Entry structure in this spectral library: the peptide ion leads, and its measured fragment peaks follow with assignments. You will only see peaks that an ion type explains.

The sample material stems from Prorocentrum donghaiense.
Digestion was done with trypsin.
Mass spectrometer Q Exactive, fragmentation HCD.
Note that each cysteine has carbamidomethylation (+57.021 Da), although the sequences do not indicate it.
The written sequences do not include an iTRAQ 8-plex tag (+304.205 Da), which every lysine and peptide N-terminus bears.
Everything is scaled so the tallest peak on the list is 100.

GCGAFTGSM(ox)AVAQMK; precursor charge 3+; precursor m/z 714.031
101.071 : 19 imm(Q) / 305.209 : 55 intact tag / 362.232 : 11 b1 / 451.314 : 100 y1 / 579.284 : 11 b3 / 582.355 : 49 y2 / 650.318 : 47 b4 / 693.390 : 12 y3-NH3
710.412 : 8 y3 / 781.460 : 53 y4 / 797.389 : 48 b5 / 898.438 : 22 b6 / 955.449 : 12 b7 / 1024.487 : 28 b8-H2O / 1042.487 : 10 b8
Est. probability: 99%

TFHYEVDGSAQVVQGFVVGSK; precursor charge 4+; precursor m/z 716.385
101.071 : 42 imm(Q) / 110.071 : 42 imm(H) / 136.075 : 17 imm(Y) / 186.087 : 17 QG internal / 200.103 : 12 AQ internal / 205.097 : 9 GF internal / 228.134 : 19 QV internal / 285.155 : 14 VQG internal
304.164 : 8 GFV internal / 305.210 : 12 intact tag / 333.154 : 14 QGF internal / 345.695 : 13 b3++ / 388.245 : 7 y5-H2O++ / 406.256 : 7 b1 / 427.229 : 7 b4++ / 451.315 : 38 y1
491.748 : 37 b5++ / 538.347 : 30 y2 / 541.282 : 20 b6++ / 553.323 : 13 b2 / 563.331 : 7 y8++ / 595.368 : 90 y3 / 598.796 : 23 b7++ / 627.306 : 27 b8++
661.817 : 56 b9-H2O++ / 670.820 : 41 b9++ / 690.389 : 17 b3 / 694.435 : 56 y4 / 697.336 : 47 b10-H2O++ / 706.342 : 25 b10++ / 761.358 : 10 b11-H2O++ / 770.368 : 100 b11++
793.501 : 17 y5 / 819.905 : 33 b12++ / 853.446 : 7 b4 / 869.441 : 7 b13++ / 997.597 : 10 y7 / 1081.552 : 9 b6 / 1196.575 : 8 b7 / 1411.679 : 8 b10
Est. probability: 99%